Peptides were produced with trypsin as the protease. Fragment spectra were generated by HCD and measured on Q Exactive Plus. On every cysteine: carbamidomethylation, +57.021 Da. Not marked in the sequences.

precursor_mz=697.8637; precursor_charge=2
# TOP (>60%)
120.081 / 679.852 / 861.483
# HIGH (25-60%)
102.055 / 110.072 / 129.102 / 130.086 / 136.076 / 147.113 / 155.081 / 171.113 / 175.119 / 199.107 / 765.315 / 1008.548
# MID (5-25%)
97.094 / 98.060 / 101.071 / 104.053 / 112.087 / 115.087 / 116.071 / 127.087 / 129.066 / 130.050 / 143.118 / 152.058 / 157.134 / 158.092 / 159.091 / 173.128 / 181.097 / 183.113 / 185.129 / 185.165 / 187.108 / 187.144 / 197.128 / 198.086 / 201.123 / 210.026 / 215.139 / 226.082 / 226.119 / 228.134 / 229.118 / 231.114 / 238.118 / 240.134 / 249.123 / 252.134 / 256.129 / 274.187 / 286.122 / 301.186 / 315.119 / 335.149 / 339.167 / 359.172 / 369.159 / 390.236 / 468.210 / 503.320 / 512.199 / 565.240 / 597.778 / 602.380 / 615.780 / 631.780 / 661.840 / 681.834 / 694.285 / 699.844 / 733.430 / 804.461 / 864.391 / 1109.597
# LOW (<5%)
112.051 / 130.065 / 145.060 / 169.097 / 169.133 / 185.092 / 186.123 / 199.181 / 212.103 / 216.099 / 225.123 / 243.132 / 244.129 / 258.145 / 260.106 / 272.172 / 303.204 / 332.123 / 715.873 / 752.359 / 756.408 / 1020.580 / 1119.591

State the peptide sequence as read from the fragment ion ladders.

At charge 2+, a precursor m/z of 697.8637 gives a neutral mass of 1393.713 Da.

y ions, from the C-terminus, starting at water plus a proton (19.018):
y1 147.113: +128.095 = K
y ion 303.204: +156.091 = a mass that would fit R, or G + V
y ion 390.236: +87.032 = S
y ion 503.320: +113.084 = L/I
y ion 602.380: +99.060 = V
y ion 733.430: +131.050 = M
y ion 804.461: +71.031 = A
y ion 861.483: +57.022 = G
y ion 1008.548: +147.065 = F
y ion 1109.597: +101.049 = T
From the last y ion to the intact peptide (MH+): 285.12 = a stretch that the mass alone does not identify

These steps get as far as {285.12}TFGAMVLS{156.091}K, leaving the gaps open. Mass does not tell L from I, so L stands for either.

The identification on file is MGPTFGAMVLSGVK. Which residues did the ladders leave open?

Gap 285.12 -> MGP (285.115)
Gap 156.091 -> GV (156.090)
Calculated mass 1393.710 Da; observed 1393.713 Da.

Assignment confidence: secure, 99%
What each peak is:
104.053,imm(M)
120.081,imm(F)
129.102,y1-18
130.086,y1-17
147.113,y1
226.119,internal-SGV-18
238.118,internal-GPT-18
240.134,internal-LSG-18
244.129,internal-SGV
256.129,internal-GPT
258.145,internal-LSG
260.106,internal-GAM
286.122,b3
303.204,y3
359.172,internal-GAMV
369.159,b4-18
390.236,y4
503.320,y5
602.380,y6
733.430,y7
804.461,y8
861.483,y9
1008.548,y10
1109.597,y11